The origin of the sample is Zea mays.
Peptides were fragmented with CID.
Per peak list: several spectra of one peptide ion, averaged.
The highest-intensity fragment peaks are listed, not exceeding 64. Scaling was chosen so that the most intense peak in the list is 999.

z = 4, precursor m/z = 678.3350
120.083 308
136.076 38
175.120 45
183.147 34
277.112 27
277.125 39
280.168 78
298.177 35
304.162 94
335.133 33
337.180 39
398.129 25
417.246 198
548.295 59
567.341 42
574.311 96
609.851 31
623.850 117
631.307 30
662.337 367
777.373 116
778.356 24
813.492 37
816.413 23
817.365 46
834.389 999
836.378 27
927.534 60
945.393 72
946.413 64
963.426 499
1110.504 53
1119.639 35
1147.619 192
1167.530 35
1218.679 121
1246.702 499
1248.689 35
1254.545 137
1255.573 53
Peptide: VGYNPDK[+42.0106]IAFVPISGFEGDNMIER (80%); or [+42.0106]-VGYNPDKIAFVPISGFEGDNMIER (15%)
Ion assignments, taking the likeliest candidate:
immonium F: 120.08
immonium Y: 136.08
y1: 175.12
int(FE): 277.13
int(PIS-H2O): 280.17
int(PIS): 298.18
y2: 304.16
y3: 417.25
y4: 548.30
b10 2+: 574.31
b11 2+: 623.85
y5: 662.34
y6: 777.37
b7: 816.41
y7-NH3: 817.37
y7: 834.39
y8-H2O: 945.39
y8-NH3: 946.41
y8: 963.43
y9: 1110.50
b10: 1147.62
y10: 1167.53
a11: 1218.68
b11: 1246.70
y11: 1254.55